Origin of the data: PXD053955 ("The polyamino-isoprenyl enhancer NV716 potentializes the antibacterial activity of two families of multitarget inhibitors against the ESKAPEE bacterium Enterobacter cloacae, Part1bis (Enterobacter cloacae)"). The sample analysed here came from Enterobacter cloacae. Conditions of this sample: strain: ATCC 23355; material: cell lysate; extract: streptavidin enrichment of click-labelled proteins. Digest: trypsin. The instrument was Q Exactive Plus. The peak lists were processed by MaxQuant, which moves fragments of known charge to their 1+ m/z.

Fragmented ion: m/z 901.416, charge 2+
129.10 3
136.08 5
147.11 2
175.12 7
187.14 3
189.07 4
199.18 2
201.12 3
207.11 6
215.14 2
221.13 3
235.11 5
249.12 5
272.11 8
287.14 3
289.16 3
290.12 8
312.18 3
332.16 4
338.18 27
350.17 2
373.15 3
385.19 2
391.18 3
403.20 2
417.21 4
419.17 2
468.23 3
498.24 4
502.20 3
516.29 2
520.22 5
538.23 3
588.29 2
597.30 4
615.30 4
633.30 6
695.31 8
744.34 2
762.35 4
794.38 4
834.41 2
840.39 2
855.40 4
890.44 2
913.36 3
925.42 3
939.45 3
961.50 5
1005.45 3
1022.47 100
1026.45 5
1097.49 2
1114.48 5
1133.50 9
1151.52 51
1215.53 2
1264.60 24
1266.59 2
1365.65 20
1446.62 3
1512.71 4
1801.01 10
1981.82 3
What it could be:
1. GMTFTIEPMVNAGDYR, probability 0.99
PTMs: none
Calculated monoisotopic mass: 1800.8175 Da
Bond coverage: 11 of 15
Protein match: Methionine aminopeptidase (map, A0A7H8U8Z3)
Residues: 198-213
Protein's organism: Enterobacter cloacae
Labelled peaks: 1022.47 [y9+]; 1151.52 [y10+]; 338.18 [y2+]; 1264.60 [y11+]; 1365.65 [y12+]; 1133.50 [y10-H2O+]; 272.11 [b3-H2O+]; 695.31 [y6+]; 290.12 [b3+]; 175.12 [y1+]; 633.30 [b6-H2O+]; 136.08 [immonium Y]; 520.22 [b5-H2O+]; 249.12 [internal TF]; 1512.71 [y13+]; 332.16 [internal TFT-H2O]; 794.38 [y7+]; 189.07 [b2+]; 762.35 [b7-H2O+]; 1005.45 [y9-NH3+]; 925.42 [y8+]; 221.13 [internal TF-CO]; 538.23 [b5+]; 187.14 [internal TI-CO]; 215.14 [internal TI]; 419.17 [b4-H2O+]; 350.17 [internal TFT]